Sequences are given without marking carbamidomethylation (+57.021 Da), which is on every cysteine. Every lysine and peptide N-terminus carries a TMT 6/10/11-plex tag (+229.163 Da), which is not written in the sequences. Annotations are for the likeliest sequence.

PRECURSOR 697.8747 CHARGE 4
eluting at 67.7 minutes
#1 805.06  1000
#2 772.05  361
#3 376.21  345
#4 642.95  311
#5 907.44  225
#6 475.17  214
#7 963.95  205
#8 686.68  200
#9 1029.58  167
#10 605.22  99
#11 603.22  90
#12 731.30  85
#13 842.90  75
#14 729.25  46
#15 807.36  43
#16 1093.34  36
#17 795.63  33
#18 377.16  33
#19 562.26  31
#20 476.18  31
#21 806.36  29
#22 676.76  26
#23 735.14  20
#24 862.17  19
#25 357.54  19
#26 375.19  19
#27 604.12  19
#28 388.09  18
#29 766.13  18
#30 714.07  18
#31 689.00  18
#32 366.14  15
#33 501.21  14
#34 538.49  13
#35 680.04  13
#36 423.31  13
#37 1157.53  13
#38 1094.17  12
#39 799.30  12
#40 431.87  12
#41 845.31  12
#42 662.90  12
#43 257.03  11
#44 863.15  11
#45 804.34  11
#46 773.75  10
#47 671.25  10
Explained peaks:
y1 +K	376.21
y2 +V	475.17
y3 +Q	603.22
y4 +Q	731.30
b11²⁺	772.05
b12²⁺ +A	807.36
b13²⁺ +A	842.90
b14²⁺ +E	907.44
b15²⁺ +L	963.95
b16²⁺ +M	1029.58
b17²⁺ +Q	1093.34
y1 isotope	377.16
y2 isotope	476.18
y3 isotope	604.12
Peptide call: KNPGVGN[+0.9840]GDDEAAELMQQVK (prob. 65%); alternatively KN[+0.9840]PGVGNGDDEAAELMQQVK (prob. 15%)
The doubt is over which residue is modified.
Measured neutral mass: 2787.470 Da

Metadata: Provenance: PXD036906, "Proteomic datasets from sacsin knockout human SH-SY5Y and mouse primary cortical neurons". Taxonomy: Mus musculus. Digested with trypsin. Ions fragmented via CID. Fragment tolerance: 0.5 m/z.